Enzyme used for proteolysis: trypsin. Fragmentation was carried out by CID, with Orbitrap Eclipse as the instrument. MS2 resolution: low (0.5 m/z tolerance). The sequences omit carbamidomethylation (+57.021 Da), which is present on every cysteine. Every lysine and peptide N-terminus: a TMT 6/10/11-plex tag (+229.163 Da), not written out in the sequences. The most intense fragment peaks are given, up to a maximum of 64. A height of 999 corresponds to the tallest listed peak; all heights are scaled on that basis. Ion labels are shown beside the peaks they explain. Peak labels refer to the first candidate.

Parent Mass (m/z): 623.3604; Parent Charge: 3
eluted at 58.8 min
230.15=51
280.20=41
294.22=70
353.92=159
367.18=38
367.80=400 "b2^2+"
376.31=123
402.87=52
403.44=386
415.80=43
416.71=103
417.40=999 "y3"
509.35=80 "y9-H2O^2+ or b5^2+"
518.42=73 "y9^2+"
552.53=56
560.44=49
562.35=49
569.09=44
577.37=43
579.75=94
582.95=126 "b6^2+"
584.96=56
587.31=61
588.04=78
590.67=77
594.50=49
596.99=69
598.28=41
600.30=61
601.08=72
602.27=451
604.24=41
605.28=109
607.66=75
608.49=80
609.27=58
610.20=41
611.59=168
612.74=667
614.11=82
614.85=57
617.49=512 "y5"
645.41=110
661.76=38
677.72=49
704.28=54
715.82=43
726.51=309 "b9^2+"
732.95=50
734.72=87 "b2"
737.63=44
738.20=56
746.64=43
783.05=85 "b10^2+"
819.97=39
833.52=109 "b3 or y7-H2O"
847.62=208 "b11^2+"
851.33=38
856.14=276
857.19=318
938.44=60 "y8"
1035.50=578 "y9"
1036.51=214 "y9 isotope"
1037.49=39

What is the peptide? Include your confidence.
KFVPSFSAEIER
Confidence in the match: very strong

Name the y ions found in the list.
y3, y5, y8 and y9.

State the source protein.
Origin recognition complex subunit 2 (Orc2, Q60862), residues 277 to 288.

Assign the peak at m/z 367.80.
The ion b2^2+ gives the peak at m/z 367.80; it corresponds to the first 2 residues (KF), charge 2+.